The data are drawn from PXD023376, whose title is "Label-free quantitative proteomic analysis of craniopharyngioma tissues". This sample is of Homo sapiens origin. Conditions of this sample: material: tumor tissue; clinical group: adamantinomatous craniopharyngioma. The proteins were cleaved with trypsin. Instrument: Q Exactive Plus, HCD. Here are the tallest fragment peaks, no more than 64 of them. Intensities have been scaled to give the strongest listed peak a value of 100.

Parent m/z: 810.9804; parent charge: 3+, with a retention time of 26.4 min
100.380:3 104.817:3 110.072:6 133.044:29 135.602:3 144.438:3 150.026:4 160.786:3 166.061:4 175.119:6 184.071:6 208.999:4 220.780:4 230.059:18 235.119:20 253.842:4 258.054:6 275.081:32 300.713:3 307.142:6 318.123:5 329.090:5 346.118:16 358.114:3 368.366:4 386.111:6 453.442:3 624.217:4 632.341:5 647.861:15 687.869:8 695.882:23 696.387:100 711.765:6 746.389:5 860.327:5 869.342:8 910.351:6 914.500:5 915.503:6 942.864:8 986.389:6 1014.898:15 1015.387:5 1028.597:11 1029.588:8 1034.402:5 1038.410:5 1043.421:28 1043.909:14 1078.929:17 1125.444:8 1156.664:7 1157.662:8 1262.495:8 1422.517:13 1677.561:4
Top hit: C[+57.0215]NAGGSFSEVC[+57.0215]HSQTGQC[+57.0215]EC[+57.0215]R (prob. 99%)
Molecular formula: C92H143N33O37S4 | Calculated mass: 2429.9205 Da | Mass error: -0.5 ppm | Intensity explained: 44% | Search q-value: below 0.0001 | Measured neutral mass: 2429.919 Da
What each peak is: 110.072 (Imm-H), 133.044 (a1), 175.119 (y1), 258.054 (b2-NH3), 275.081 (b2), 318.123 (a3), 329.090 (b3-NH3), 346.118 (b3), 386.111 (b4-NH3), 624.217 (y4), 711.765 (y11²⁺), 860.327 (y14-H2O²⁺), 869.342 (y14²⁺), 910.351 (b9), 942.864 (y15²⁺), 986.389 (y16²⁺), 1014.898 (y17²⁺), 1034.402 (y18-H2O²⁺), 1038.410 (y8), 1043.421 (y18²⁺), 1078.929 (y19²⁺), 1125.444 (y9), 1262.495 (y10), 1422.517 (y11)